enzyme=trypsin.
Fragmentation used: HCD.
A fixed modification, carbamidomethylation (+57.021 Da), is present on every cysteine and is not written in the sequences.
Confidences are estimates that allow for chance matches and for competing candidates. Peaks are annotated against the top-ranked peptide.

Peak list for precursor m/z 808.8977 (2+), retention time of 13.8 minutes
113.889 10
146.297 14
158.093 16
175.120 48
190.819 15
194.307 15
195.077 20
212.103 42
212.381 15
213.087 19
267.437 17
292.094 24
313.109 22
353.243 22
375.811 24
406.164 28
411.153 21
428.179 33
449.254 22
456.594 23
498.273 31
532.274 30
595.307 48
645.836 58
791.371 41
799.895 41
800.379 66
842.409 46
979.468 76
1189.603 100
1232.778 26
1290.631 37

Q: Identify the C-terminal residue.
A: The residue is arginine (R).

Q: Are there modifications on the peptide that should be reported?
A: No, none to report.

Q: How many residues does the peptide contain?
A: 14 amino acid residues.

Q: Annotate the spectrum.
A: 1189.603 [y(10)] | 979.468 [y(8)] | 800.379 [precursor-NH3²⁺] | 645.836 [y(11)²⁺] | 595.307 [y(10)²⁺] | 175.120 [y(1)] | 842.409 [y(7)] | 212.103 [b(2)] | 799.895 [precursor-H2O²⁺] | 1290.631 [y(11)] | 428.179 [b(4)] | 498.273 [y(4)] | 411.153 [b(4)-NH3] | 195.077 [b(2)-NH3] | 213.087 [int(PD)] | 158.093 [y(1)-NH3]

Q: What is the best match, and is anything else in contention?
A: NPDTPIHTNESVHR
Reliability: near certain, 99%

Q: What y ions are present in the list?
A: y1, y4, y7, y8, y10 and y11.

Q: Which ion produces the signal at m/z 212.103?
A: The peak at m/z 212.103 belongs to b(2), i.e. the first 2 residues (NP), charge 1+.

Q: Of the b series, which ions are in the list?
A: b2 and b4.